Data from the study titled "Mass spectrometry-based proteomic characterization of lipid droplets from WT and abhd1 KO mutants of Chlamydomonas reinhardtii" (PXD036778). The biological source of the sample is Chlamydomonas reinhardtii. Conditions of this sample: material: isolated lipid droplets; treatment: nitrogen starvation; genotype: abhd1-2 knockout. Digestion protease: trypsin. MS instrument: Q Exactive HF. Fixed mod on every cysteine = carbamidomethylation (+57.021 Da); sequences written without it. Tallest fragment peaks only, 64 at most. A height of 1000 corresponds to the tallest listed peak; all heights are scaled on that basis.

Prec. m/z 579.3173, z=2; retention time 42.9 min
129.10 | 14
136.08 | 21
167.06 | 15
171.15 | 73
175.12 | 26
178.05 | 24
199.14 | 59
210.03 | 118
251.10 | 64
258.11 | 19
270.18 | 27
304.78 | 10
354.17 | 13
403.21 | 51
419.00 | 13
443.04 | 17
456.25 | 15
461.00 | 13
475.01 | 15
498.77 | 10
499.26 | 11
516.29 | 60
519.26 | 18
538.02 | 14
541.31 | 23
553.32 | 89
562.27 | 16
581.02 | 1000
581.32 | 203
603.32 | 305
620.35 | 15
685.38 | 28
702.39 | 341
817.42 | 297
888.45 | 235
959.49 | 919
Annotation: y1 +R at 175.12; y4 +GNG at 403.21; y5 +I at 516.29; y6 +S at 603.32; y7 +V at 702.39; y8 +D at 817.42; y9 +A at 888.45; y10 +A at 959.49; b2 +VV at 199.14; b3 +A at 270.18; b5 +AD at 456.25; y5-NH3 at 499.26; a2 at 171.15; int AAD at 258.11
Top candidate: VVAADVSIGNGR
Confidence in the match: 0.99
Modified residues: none; Calculated mass: 1156.6200 Da; Mass error: +0.0 ppm; Intensity explained: 58%; From protein: FAS1 domain-containing protein (CHLRE_12g492650v5, A0A2K3D1W6); Protein positions: 440-451; Observed mass: 1156.620 Da; Stretches of unproven order: G9-G11